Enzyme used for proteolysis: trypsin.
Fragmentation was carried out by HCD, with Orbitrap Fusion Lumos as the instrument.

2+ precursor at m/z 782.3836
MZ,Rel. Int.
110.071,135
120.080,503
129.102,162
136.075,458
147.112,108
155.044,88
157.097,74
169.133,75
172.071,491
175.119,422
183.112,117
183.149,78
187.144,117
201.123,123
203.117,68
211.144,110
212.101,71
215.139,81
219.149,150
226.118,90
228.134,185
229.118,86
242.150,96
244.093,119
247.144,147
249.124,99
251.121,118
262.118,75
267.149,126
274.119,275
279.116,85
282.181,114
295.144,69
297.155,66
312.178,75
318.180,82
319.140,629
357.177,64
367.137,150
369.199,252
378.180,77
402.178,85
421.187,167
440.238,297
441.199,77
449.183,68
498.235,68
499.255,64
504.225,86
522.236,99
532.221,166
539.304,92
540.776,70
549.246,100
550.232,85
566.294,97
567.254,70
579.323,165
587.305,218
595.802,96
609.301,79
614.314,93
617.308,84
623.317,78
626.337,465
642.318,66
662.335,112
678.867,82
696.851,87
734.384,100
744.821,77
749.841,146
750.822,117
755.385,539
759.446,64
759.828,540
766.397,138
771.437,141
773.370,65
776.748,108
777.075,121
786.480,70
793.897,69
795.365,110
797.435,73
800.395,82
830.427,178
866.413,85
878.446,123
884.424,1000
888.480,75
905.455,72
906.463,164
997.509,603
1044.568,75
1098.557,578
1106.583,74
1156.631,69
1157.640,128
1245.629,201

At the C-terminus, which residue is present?
Arginine, i.e. R.

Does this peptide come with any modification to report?
Yes. What should be reported: deamidation on Q7.

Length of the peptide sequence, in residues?
14 residues in total.

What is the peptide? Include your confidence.
* GNFFTIQ[+0.9840]ESVAGHR - 0.99

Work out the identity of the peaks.
ion	m/z
Imm-H	110.07
Imm-F	120.08
b2-NH3	155.04
b2	172.07
y1	175.12
int(TI-CO)	187.14
int(TI)	215.14
int(VAG)	228.13
int(FT)	249.12
int(NF)	262.12
int(FF-CO)	267.15
int(FF)	295.14
y2	312.18
b3	319.14
y3	369.20
y4	440.24
b4-NH3	449.18
y9(2+)	499.26
y5	539.30
y10-H2O(2+)	540.78
b5-H2O	549.25
b5-NH3	550.23
b5	567.25
y6-NH3	609.30
y11-H2O(2+)	614.31
y11(2+)	623.32
y6	626.34
b6-H2O	662.34
y12(2+)	696.85
y7	755.39
prec-H2O(2+)	773.37
y8-H2O	866.41
y8	884.42
y9	997.51
y10	1098.56
y11	1245.63

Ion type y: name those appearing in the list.
y1, y2, y3, y4, y5, y6, y7, y8, y9, y10, y11 and y12.